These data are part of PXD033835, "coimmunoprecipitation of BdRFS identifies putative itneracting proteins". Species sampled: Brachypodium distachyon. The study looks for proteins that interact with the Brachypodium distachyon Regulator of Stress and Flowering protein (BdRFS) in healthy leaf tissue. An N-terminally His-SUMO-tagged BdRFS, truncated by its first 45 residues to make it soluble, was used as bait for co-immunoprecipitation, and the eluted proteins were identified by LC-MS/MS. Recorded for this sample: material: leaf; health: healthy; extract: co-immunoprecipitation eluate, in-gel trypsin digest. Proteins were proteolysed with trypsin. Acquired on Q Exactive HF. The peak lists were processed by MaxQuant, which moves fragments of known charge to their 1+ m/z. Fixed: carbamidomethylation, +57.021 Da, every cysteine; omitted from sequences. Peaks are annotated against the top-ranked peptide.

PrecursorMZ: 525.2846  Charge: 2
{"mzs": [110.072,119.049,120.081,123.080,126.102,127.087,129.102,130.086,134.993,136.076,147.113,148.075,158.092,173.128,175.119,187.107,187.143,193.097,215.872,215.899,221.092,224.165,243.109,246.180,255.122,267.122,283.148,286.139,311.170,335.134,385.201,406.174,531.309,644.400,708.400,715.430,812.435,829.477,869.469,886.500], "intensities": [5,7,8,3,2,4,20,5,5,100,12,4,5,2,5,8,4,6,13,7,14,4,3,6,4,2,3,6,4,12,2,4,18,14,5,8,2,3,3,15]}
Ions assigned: y1 = 147.113, y2 = 246.180, y5 = 531.309, y6 = 644.400, y7 = 715.430, y8 = 829.477, y9 = 886.500, b2 = 221.092, b3 = 335.134, b4 = 406.174, y1-H2O = 129.102, y1-NH3 = 130.086, y9-NH3 = 869.469, a2 = 193.097, internal GNA = 243.109, internal LGD = 286.139, immonium Y = 136.076
Potential peptides:
1. YGNALGDLVK | 0.80
2. YGNAIGDLVK | 0.15
I/L variants: identical fragment masses.